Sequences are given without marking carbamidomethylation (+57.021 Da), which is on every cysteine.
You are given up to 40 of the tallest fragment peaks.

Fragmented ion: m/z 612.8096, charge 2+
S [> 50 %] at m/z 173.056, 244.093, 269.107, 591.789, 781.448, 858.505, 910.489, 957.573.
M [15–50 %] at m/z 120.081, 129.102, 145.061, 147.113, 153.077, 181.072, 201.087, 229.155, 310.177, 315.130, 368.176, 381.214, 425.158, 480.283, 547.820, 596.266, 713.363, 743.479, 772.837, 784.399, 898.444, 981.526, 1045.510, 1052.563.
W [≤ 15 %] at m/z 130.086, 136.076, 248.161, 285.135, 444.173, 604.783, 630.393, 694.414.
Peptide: (carb)-EAAESTLVAYK
P(correct): 90%
PTMs: carbamylation on the N-terminus
Error: +1.0 ppm
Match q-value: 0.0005
Order taken from the database: T6-L7
Ion assignments: 129.102 -> y(1)-H2O | 130.086 -> y(1)-NH3 | 136.076 -> imm. Y | 145.061 -> a(1) | 147.113 -> y(1) | 173.056 -> b(1) | 201.087 -> internal AE | 244.093 -> b(2) | 310.177 -> y(2) | 315.130 -> b(3) | 381.214 -> y(3) | 444.173 -> b(4) | 480.283 -> y(4) | 694.414 -> y(6) | 781.448 -> y(7) | 910.489 -> y(8) | 981.526 -> y(9) | 1052.563 -> y(10)

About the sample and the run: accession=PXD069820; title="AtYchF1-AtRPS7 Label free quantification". Sample organism: Arabidopsis thaliana. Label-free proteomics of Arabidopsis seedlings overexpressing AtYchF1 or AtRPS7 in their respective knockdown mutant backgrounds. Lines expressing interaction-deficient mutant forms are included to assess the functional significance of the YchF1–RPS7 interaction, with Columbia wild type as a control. Experimental condition: material: whole seedlings; time: 11 days old. The enzyme used for digestion was trypsin. The peptide ions were fragmented by HCD; the mass spectrometer was Orbitrap Fusion Lumos.